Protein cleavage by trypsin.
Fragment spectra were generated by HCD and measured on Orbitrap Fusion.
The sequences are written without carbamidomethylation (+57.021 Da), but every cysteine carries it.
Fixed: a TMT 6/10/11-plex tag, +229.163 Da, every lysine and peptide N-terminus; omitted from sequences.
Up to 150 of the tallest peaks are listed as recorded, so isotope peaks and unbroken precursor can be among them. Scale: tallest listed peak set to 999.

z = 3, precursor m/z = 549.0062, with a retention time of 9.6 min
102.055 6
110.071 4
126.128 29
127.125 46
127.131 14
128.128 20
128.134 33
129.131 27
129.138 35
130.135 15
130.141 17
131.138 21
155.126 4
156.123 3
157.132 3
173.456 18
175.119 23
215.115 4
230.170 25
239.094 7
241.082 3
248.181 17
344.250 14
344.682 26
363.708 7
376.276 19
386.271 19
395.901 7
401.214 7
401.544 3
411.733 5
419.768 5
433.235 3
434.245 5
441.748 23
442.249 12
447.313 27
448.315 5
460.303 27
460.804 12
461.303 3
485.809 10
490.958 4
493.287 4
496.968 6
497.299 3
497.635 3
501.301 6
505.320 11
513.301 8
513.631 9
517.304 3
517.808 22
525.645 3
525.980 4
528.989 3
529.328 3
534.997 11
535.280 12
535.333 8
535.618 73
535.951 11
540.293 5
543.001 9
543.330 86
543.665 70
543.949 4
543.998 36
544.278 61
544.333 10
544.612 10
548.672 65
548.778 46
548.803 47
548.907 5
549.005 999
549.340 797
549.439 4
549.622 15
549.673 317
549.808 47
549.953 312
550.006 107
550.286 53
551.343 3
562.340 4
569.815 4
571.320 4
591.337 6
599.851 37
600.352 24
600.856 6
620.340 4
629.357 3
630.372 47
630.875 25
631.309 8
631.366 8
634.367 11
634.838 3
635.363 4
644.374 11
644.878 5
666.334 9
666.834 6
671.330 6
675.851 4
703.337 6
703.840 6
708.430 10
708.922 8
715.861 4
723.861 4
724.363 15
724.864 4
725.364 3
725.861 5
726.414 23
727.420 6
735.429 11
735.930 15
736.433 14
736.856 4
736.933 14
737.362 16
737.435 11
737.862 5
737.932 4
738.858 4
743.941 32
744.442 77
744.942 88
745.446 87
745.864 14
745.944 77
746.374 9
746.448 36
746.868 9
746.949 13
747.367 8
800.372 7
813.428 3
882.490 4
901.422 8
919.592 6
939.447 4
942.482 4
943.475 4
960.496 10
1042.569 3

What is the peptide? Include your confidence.
- RPQDKDAK 99%

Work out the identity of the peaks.
mz,ion
376.28,y1 +K
447.31,y2 +A
562.34,y3 +D
919.59,y4 +K
460.30,y4(2+)
630.37,y7(2+) +PQD
386.27,b1 +R
726.41,b4 +PQD
363.71,b4(2+)
599.85,b6(2+) +KD
635.36,b7(2+) +A
544.33,y3-H2O
591.34,b6-NH3(2+)
543.00,precursor-H2O(3+)
543.33,precursor-NH3(3+)
549.01,precursor(3+)
813.43,PQDKD internal
230.17,whole tag
126.13,tag reporter
127.13,tag reporter
127.13,tag reporter
128.13,tag reporter
128.13,tag reporter
129.13,tag reporter
129.14,tag reporter
130.14,tag reporter
130.14,tag reporter
131.14,tag reporter
448.32,y2 iso1
460.80,y4(2+) iso1
461.30,y4(2+) iso2
543.67,precursor-NH3(3+) iso1
544.00,precursor-NH3(3+) iso2
549.34,precursor(3+) iso1
549.67,precursor(3+) iso2
550.01,precursor(3+) iso3
600.35,b6(2+) iso1
600.86,b6(2+) iso2
630.88,y7(2+) iso1
727.42,b4 iso1

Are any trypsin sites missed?
1 left uncut: after K5.

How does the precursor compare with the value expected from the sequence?
Error in ppm: +2.4 (calculated m/z 549.0049).